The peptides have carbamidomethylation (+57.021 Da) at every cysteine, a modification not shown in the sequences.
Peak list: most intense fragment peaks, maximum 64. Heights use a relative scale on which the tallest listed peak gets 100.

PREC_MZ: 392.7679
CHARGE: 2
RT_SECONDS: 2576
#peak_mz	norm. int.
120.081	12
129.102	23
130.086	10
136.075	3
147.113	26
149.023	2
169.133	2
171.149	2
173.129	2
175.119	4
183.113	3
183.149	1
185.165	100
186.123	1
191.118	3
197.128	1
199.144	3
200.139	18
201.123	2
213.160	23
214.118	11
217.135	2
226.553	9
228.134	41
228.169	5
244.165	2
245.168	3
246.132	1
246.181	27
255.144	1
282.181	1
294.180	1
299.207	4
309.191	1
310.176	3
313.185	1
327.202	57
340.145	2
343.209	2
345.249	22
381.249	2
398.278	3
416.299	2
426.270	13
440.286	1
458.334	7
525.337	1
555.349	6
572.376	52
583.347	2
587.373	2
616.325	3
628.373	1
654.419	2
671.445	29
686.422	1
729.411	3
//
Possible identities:
1) LVNIVVK | 99%
PTMs: none
Calculated mass: 783.5218 Da
Precursor error: -0.7 ppm
Explained intensity: 86%
Protein: Leucine--tRNA ligase (leuS, H9U9L7)
Species: Fervidobacterium pennivorans
Measured neutral mass: 783.521 Da
Peak identities: a2+ 185.165 | b3+ 327.202 | y5+ 572.376 | internal-NI 228.134 | y6+ 671.445 | y2+ 246.181 | y1+ 147.113 | b2+ 213.160 | y1-H2O+ 129.102 | y3+ 345.249 | internal-NI-CO 200.139 | internal-VNIV 426.270 | internal-VN 214.118 | y1-NH3+ 130.086 | y4+ 458.334 | y5-NH3+ 555.349 | y2-H2O+ 228.169 | a3+ 299.207 | internal-VV 199.144 | b3-NH3+ 310.176 | internal-VV-CO 171.149 | y6-NH3+ 654.419 | b4+ 440.286 | b3-H2O+ 309.191 | internal-VN-CO 186.123

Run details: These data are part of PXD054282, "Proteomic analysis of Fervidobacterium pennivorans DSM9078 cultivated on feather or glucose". Derived from Fervidobacterium pennivorans DSM 9078. Digestion was done with trypsin. Which instrument? Orbitrap Exploris 480.